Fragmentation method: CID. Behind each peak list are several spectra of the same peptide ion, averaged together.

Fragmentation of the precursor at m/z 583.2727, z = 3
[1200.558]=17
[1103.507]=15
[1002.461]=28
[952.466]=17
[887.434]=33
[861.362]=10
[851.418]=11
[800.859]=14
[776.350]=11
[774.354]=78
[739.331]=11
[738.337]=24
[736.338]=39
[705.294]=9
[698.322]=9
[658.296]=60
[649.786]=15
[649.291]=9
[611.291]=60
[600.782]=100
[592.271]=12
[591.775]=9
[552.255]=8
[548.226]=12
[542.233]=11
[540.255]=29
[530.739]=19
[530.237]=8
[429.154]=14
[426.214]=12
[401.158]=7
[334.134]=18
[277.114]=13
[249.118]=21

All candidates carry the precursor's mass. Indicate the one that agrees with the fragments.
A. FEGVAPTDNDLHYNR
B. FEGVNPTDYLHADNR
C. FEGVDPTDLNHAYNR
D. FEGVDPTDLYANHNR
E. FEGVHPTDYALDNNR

D. b and y ions with a match: 5 for A, 5 for B, 14 for C, 16 for D and 5 for E.

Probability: 0.99
Annotation: a2 (249.118), b2 (277.114), b3 (334.134), internal EGVD (401.158), y3 (426.214), internal DPTD (429.154), y4 (540.255), b5 (548.226), y9^2+ (552.255), y10-H2O^2+ (591.775), y10-NH3^2+ (592.271), y10^2+ (600.782), y5 (611.291), y11-H2O^2+ (649.291), y11-NH3^2+ (649.786), y11^2+ (658.296), y13^2+ (736.338), y6 (774.354), y14^2+ (800.859), y7 (887.434), y8 (1002.461), y9 (1103.507), y10 (1200.558)